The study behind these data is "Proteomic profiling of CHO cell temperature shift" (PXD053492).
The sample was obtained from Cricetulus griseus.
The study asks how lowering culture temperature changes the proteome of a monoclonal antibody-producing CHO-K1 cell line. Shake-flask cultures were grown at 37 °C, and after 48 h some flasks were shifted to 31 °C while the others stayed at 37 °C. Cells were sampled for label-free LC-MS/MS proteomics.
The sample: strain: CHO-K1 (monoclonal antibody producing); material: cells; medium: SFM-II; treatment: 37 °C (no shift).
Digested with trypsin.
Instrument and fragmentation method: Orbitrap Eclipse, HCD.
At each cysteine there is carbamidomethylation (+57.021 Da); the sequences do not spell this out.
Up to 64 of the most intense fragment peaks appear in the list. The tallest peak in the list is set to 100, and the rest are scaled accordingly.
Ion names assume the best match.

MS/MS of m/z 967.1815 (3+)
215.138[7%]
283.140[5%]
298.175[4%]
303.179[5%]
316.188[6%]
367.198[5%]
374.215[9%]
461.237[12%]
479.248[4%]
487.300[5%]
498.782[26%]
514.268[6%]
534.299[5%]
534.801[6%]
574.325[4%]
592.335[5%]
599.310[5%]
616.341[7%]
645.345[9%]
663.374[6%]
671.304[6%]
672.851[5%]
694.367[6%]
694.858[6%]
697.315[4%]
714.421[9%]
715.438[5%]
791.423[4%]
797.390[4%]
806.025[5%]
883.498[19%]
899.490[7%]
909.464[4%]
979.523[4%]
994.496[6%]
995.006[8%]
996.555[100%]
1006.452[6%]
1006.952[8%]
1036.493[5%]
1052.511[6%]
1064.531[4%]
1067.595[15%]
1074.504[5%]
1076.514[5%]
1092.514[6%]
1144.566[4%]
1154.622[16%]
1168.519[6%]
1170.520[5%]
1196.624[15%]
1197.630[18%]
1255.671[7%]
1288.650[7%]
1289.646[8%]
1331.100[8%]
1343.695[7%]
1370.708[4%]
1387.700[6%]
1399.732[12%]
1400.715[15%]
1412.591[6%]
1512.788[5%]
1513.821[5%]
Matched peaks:
- y2, 303.179
- y3, 374.215
- y4, 487.300
- y7, 714.421
- y9, 899.490
- y10, 996.555
- y10^2, 498.782
- y11, 1067.595
- y11^2, 534.299
- y12, 1154.622
- y13, 1255.671
- y15, 1399.732
- y16, 1512.788
- b2, 215.138
- b3, 316.188
- b4, 479.248
- b5, 592.335
- b6, 663.374
- b7, 791.423
- b10, 1092.514
- b12, 1288.650
- b13, 1387.700
- y10-17, 979.523
- b3-18, 298.175
- b4-18, 461.237
- b5-18, 574.325
- b10-18, 1074.504
- b13-17, 1370.708
- internal PGQ, 283.140
- y11^2 isotope, 534.801
- b12 isotope, 1289.646
Possible peptides:
1. TITYLAQEDGPVVIGSTSAPGQGGILAQR (prob. 90%)
Calculated mass: 2898.5087 Da | Precursor mass error: +4.8 ppm | Matched intensity: 58% | Cleavages seen: 19 of 28 | Species: Cricetulus griseus | Cleavage: one end was not made by the enzyme